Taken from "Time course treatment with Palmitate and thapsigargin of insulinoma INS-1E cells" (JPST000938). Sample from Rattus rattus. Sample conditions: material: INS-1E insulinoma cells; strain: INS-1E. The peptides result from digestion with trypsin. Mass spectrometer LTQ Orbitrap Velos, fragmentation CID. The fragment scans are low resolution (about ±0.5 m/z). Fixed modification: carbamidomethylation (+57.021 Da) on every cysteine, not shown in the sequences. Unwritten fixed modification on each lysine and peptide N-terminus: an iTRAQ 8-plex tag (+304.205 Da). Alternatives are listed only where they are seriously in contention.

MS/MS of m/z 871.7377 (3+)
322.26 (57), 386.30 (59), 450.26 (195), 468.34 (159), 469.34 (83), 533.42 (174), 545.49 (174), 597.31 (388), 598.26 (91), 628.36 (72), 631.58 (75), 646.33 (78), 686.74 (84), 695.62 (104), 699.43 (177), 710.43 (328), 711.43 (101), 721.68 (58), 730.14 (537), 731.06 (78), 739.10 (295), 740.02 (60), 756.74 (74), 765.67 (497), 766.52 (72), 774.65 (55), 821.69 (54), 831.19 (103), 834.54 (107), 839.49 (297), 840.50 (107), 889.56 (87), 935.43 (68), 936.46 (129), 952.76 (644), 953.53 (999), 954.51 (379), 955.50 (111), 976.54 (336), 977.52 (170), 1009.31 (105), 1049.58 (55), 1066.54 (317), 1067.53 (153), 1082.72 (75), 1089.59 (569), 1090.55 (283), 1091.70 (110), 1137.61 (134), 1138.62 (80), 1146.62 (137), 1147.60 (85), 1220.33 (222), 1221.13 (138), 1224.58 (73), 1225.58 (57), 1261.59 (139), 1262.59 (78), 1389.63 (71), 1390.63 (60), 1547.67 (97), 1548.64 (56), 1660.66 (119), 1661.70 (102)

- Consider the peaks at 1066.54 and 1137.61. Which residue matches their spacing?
  The residue mass of alanine (A) is 71.04, which matches the gap of 71.07.

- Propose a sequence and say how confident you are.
  YCAYNIGDQSAINELM[Oxidation]QM[Oxidation]R, probability 0.99

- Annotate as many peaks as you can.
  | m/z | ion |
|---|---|
| 953.53 | y7 |
| 952.76 | b14^2 |
| 1089.59 | b6 |
| 730.14 | b10-H2O^2 |
| 765.67 | b11-H2O^2 |
| 597.31 | y4 |
| 954.51 | y7 13C |
| 976.54 | b5 |
| 710.43 | y5 |
| 1066.54 | y8 |
| 839.49 | y6 |
| 739.10 | b10^2 |
| 1090.55 | b6 13C |
| 1220.33 | b18^2 |
| 450.26 | y3 |
| 699.43 | b3 |
| 545.49 | b6^2 |
| 977.52 | b5 13C |
| 468.34 | b1 |
| 1067.53 | y8 13C |
| 1261.59 | b8 |
| 1146.62 | b7 |
| 1137.61 | y9 |
| 936.46 | y7-NH3 |
| 834.54 | a4 |
| 840.50 | y6 13C |
| 1009.31 | b15^2 |
| 695.62 | b9^2 |
| 831.19 | b12^2 |
| 711.43 | y5 13C |
| 1547.67 | b11 |
| 598.26 | y4 13C |
| 1147.60 | b7 13C |
| 1138.62 | y9 13C |
| 1262.59 | b8 13C |
| 1082.72 | b16^2 |
| 1224.58 | y10 |
| 628.36 | b2 |
| 1389.63 | b9 |
| 935.43 | y7-H2O |
| 1390.63 | b9 13C |
| 322.26 | y2 |
| 1225.58 | y10 13C |
| 1548.64 | b11 13C |
| 1049.58 | y8-NH3 |
| 774.65 | b11^2 |

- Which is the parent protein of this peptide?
  Signal recognition particle subunit SRP68 (Srp68, A0A8I6G2B2, Rattus norvegicus), residues 313 to 331.

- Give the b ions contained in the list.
  b1, b2, b3, b5, b6, b7, b8, b9, b10, b11, b12, b14, b15, b16 and b18.

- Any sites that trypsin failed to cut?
  There are none.

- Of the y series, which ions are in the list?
  y2, y3, y4, y5, y6, y7, y8, y9 and y10.